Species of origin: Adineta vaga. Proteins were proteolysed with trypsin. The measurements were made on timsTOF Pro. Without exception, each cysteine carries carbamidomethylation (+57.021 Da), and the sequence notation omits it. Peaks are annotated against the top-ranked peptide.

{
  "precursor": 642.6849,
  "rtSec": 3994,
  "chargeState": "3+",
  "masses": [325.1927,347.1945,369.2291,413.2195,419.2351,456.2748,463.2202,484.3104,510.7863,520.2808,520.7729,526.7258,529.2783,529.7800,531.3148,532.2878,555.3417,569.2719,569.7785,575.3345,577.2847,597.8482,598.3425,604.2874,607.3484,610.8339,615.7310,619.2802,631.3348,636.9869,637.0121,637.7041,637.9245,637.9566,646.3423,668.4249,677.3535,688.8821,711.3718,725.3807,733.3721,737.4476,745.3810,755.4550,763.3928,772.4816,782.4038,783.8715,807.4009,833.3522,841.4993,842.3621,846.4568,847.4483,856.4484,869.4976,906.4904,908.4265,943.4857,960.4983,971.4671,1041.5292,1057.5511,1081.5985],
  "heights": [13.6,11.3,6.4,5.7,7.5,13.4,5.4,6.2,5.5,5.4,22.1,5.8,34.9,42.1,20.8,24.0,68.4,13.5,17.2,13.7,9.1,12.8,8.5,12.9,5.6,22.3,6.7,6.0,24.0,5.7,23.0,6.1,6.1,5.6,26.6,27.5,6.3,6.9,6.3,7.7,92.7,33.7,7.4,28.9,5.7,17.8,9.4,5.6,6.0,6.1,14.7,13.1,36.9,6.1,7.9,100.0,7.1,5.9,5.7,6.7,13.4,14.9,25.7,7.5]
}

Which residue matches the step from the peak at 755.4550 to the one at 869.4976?
That is a gap of 114.0426, so it matches asparagine (N) (residue mass 114.0429).

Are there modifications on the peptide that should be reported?
Negative.

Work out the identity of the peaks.
y3 347.1945
b6-H2O^2 369.2291
b3 456.2748
y10-H2O^2 520.2808
y10-NH3^2 520.7729
y10^2 529.2783
y10^2 M+1 529.7800
y5 531.3148
b9-NH3^2 532.2878
b4 555.3417
p-NH3^3 637.0121
y6 646.3423
b5 668.4249
y13-H2O^2 677.3535
b13-NH3^2 725.3807
y7 733.3721
b6-H2O 737.4476
b6 755.4550
a7 841.4993
y8 846.4568
b7 869.4976
y9-NH3 943.4857
y9 960.4983
y10 1057.5511

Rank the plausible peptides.
RWLVLSNPNLSDAIAEK
Match confidence: 99%

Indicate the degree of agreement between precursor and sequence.
The expected m/z is 642.6863, making the error -2.2 ppm.

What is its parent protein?
Alpha-1,4 glucan phosphorylase (EDS130_LOCUS12341, A0A814D953, Adineta ricciae), residues 496 to 512; it is shared, with other genes numbering 13.

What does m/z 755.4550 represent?
The peak at m/z 755.4550 is the ion b6, which here means the first 6 residues (RWLVLS), charge 1+.

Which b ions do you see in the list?
b3, b4, b5, b6 and b7.